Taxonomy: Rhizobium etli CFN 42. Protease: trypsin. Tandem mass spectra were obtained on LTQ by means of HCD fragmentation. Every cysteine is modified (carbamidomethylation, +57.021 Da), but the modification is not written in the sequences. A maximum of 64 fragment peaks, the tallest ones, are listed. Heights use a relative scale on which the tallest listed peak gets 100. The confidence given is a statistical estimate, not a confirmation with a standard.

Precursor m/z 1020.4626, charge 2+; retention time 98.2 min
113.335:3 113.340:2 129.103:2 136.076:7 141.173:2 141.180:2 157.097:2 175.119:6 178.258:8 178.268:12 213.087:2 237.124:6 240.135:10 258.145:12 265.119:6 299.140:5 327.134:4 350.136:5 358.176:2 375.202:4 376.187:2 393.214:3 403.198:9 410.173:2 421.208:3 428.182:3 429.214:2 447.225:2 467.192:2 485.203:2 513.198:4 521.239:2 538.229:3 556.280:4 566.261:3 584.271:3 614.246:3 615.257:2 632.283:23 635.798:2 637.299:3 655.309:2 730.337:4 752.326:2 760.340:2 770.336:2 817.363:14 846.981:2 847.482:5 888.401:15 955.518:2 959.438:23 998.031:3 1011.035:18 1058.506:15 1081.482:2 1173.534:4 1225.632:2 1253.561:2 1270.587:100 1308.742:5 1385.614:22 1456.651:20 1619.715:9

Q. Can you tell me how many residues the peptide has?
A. A total of 19 residues.

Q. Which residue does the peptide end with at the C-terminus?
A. R, that is, arginine.

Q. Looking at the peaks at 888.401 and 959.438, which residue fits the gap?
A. Gap: 71.037 | Match: alanine (A) | Residue mass: 71.037

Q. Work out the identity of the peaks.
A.
| m/z | ion |
|---|---|
| 175.119 | y1 +R |
| 375.202 | y3 +AE |
| 632.283 | y5 +PC |
| 760.340 | y6 +Q |
| 817.363 | y7 +G |
| 888.401 | y8 +A |
| 959.438 | y9 +A |
| 1058.506 | y10 +V |
| 1173.534 | y11 +D |
| 1270.587 | y12 +P |
| 635.798 | y12²⁺ |
| 1385.614 | y13 +D |
| 1456.651 | y14 +A |
| 1619.715 | y15 +Y |
| 157.097 | b2 +GV |
| 258.145 | b3 +T |
| 421.208 | b4 +Y |
| 584.271 | b5 +Y |
| 655.309 | b6 +A |
| 770.336 | b7 +D |
| 1081.482 | b10 +PDV |
| 358.176 | y3-NH3 |
| 615.257 | y5-NH3 |
| 521.239 | y10-NH3²⁺ |
| 1253.561 | y12-NH3 |
| 240.135 | b3-H2O |
| 403.198 | b4-H2O |
| 566.261 | b5-H2O |
| 637.299 | b6-H2O |
| 752.326 | b7-H2O |
| 129.103 | a2 |
| 393.214 | a4 |
| 556.280 | a5 |
| 213.087 | internal DP |
| 237.124 | internal TY-CO |
| 265.119 | internal TY |
| 299.140 | internal YY-CO |
| 327.134 | internal YY |
| 350.136 | internal YAD |
| 410.173 | internal TYY-H2O |
| 428.182 | internal TYY |
| 513.198 | internal YYAD |
| 136.076 | imm(Y) |

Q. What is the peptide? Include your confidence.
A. GVTYYADPDVAAGQPCAER (99%)

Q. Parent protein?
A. Glucose dehydrogenase (Pyrroloquinoline-quinone) protein (gcd, Q2KAV9), residues 265 to 283.

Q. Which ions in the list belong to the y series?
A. y1, y3, y5, y6, y7, y8, y9, y10, y11, y12, y13, y14 and y15.